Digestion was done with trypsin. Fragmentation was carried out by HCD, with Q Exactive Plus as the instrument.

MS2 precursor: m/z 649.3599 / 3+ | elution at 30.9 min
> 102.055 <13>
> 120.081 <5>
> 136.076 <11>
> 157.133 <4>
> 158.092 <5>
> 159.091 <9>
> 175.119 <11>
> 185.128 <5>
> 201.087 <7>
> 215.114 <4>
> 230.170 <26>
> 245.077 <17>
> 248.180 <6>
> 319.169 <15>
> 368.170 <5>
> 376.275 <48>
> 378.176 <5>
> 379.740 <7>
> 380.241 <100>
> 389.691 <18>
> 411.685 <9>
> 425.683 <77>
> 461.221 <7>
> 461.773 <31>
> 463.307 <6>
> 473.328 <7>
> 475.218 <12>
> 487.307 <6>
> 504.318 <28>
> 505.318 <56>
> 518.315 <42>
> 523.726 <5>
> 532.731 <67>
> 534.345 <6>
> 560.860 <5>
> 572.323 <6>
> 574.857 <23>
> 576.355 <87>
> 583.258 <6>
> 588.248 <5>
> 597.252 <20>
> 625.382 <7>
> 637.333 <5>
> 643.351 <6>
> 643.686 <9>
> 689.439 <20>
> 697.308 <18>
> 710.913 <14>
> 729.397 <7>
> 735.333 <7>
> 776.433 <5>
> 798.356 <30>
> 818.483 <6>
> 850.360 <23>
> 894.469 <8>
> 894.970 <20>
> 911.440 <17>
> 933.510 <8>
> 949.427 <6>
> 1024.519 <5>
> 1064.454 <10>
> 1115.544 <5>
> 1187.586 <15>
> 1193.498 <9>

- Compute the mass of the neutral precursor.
  Using (m/z − 1.00728) × 3, the mass is 1945.058 Da.

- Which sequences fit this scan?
  [+229.1629]-K[+229.1629]GDYIITGGGMYGR, firm

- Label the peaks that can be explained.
    136.076 Imm-Y
  158.092 y1-NH3
  175.119 y1
  215.114 y2-NH3
  230.170 intact tag
  378.176 y3-NH3
  380.241 b3²⁺
  461.773 b4²⁺
  518.315 b5²⁺
  574.857 b6²⁺
  625.382 b7²⁺
  643.351 parent-H2O³⁺
  643.686 parent-NH3³⁺
  697.308 y7
  710.913 b10²⁺
  776.433 b11²⁺
  798.356 y8
  911.440 y9
  1024.519 y10
  1187.586 y11

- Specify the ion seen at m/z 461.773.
  The peak at m/z 461.773 is assigned to b4²⁺, which represents the first 4 residues (KGDY), charge 2+.